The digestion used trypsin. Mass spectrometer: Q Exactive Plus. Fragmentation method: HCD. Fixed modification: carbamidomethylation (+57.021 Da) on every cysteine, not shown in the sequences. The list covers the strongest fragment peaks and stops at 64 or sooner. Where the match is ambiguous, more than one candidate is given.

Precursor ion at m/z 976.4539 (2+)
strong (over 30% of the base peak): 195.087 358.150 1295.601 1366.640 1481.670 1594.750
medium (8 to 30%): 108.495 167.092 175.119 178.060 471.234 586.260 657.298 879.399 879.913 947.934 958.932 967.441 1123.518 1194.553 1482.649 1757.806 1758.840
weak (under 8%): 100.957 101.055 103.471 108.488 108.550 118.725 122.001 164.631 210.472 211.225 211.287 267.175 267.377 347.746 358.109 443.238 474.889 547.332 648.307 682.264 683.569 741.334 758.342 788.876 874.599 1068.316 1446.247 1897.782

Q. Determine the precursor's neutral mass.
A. In daltons, 1950.893, from (m/z − 1.00728) × 2.

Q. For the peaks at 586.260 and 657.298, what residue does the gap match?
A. Spacing 71.038 -> alanine (A), residue mass 71.037.

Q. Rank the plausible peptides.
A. GHYLN(deam)ATAGTCEEMLKR
Probability: 0.99
Next best: n/a

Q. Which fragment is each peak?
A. 358.150 [b3], 195.087 [b2], 1481.670 [y13], 1366.640 [y12], 1295.601 [y11], 1594.750 [y14], 471.234 [b4], 586.260 [b5], 879.399 [y15^2+], 1757.806 [y15], 175.119 [y1], 967.441 [p-H2O^2+], 1123.518 [y9], 657.298 [b6], 1194.553 [y10], 167.092 [a2], 947.934 [y16^2+], 443.238 [a4], 741.334 [y13^2+], 547.332 [y4], 788.876 [y14-H2O^2+], 758.342 [b7], 648.307 [y11^2+]

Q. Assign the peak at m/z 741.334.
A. The identity of the m/z 741.334 peak is y13^2+: the last 13 residues (NATAGTCEEMLKR), charge 2+.

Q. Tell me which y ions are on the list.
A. y1, y4, y9, y10, y11, y12, y13, y14, y15 and y16.

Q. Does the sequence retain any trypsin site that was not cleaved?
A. Missed cleavages: 1; C-terminal to K16.

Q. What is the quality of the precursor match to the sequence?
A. Taking 976.4537 as the calculated m/z, the error equals +0.2 ppm.